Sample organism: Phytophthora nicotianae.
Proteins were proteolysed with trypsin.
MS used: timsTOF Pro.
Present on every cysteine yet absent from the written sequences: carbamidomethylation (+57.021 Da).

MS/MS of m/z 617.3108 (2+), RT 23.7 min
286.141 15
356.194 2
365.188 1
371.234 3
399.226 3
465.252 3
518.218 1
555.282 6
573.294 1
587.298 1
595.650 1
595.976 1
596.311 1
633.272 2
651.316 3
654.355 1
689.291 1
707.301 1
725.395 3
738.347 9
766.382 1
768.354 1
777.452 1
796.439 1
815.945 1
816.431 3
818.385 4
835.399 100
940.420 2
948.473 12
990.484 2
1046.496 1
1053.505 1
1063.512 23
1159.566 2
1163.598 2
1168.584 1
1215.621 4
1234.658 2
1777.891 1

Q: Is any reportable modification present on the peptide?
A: No, nothing to report.

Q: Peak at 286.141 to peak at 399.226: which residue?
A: Observed difference: 113.085. Matching residue: leucine or isoleucine (L/I). Residue mass: 113.084.

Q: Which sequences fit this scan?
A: AVDLPSADFNGK
Conf.: 0.99

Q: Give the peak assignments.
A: 465.252 = y4; 651.316 = y6; 738.347 = y7; 835.399 = y8; 948.473 = y9; 1063.512 = y10; 286.141 = b3; 399.226 = b4; 654.355 = b7; 1046.496 = y10-NH3; 371.234 = a4
Further peaks fit a co-eluting peptide: AM[Oxidation]LNIHEDIAAVAEAHK (3+), giving 725.395 = y7; 796.439 = y8; 940.420 = b8; 1053.505 = b9; 1777.891 = y16